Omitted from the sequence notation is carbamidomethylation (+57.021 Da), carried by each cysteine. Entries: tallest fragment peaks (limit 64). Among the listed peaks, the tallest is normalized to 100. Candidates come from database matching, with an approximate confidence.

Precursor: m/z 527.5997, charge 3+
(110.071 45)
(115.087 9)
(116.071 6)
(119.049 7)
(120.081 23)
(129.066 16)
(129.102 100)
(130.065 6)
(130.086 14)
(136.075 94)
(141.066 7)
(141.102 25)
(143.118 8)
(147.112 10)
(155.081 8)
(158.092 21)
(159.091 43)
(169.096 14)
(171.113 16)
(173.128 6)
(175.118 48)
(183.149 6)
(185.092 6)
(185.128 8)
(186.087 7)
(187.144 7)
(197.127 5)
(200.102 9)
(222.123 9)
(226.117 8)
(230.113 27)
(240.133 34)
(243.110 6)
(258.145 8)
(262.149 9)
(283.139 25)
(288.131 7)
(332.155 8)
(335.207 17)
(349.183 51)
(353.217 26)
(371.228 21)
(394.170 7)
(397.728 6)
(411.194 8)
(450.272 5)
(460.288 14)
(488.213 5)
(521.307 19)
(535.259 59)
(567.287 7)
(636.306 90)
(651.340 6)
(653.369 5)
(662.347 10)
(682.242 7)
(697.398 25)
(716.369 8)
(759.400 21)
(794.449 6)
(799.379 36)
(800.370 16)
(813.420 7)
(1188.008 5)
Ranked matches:
1. EKLPANQYTWSSR at M+1, probability 0.90
Monoisotopic mass: 1578.7791 Da
Bond coverage: 9 of 12
Source protein: Tripeptidyl-peptidase 2 (TPP2, P29144)
Species: Homo sapiens
Neutral mass: 1579.777 Da (M+1 peak)
Order not fixed by the main ion series: E1-K2, P4-N6
Fragment annotation:
175.118 y(1)
262.149 y(2)
349.183 y(3)
535.259 y(4)
636.306 y(5)
799.379 y(6)
258.145 b(2)
371.228 b(3)
653.369 b(6)
158.092 y(1)-NH3
332.155 y(3)-NH3
240.133 b(2)-H2O
353.217 b(3)-H2O
450.272 b(4)-H2O
521.307 b(5)-H2O
141.102 internal-PA-CO
169.096 internal-PA
243.110 internal-NQ
283.139 internal-PAN
288.131 internal-TW
136.075 imm. Y
159.091 imm. W
Likely co-fragmented peptide: GGAAQLALDKSDSHPSDALTR [z=4] - b(3) 186.087, y(4) 460.288, y(6) 662.347, y(7) 759.400

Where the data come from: The analysed material came from Homo sapiens. Conditions of this sample: material: colon mucosa biopsy; clinical group: rheumatoid arthritis, gastrointestinal healthy; method: label-free LC-MS/MS, Q Exactive Plus, positive DDA. Digestion protease: trypsin. MS2 fragmentation method: HCD.